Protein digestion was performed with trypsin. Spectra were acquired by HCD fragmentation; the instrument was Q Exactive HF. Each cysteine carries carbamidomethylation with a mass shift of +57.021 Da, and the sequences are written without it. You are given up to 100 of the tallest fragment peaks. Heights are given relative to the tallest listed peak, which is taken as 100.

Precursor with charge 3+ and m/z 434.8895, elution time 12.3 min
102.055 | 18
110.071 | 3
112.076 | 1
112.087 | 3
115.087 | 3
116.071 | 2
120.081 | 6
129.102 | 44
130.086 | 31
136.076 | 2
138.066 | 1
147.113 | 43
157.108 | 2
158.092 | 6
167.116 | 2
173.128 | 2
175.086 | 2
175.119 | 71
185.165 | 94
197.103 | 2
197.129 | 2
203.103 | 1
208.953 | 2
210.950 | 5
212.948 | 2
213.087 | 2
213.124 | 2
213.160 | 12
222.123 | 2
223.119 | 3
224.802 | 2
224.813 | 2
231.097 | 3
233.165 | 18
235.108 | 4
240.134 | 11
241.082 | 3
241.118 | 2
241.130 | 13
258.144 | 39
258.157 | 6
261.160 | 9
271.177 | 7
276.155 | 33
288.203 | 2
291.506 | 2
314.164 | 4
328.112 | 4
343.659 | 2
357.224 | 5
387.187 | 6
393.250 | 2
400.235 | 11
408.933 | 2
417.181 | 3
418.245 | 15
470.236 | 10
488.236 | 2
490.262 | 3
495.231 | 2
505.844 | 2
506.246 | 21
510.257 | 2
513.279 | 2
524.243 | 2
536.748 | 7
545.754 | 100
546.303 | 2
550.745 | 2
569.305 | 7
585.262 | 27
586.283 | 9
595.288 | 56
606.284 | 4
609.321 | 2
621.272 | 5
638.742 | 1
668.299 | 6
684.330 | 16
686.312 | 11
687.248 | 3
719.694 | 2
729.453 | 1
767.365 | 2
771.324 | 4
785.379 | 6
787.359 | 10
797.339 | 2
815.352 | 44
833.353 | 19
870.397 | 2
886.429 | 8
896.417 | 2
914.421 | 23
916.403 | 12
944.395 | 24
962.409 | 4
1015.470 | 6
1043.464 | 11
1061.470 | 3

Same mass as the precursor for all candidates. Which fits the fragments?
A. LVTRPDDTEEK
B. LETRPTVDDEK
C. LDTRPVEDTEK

Option A: LVTRPDDTEEK.

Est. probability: 99%
Fragment assignments:
ion	m/z
imm. E	102.055
imm. R-NH3	112.087
y1-H2O	129.102
y1-NH3	130.086
y1	147.113
a2	185.165
y3^2	203.103
internal-PD	213.087
b2	213.160
internal-TE	231.097
y2-H2O	258.144
internal-TR	258.157
y2	276.155
internal-PDD	328.112
internal-VTR	357.224
y3-H2O	387.187
y7^2	417.181
internal-TRPD	470.236
y4-H2O	488.236
y8^2	495.231
y4	506.246
y9-H2O^2	536.748
y9^2	545.754
y10-H2O^2	586.283
y10^2	595.288
y5	621.272
internal-PDDTEE	687.248
y7	833.353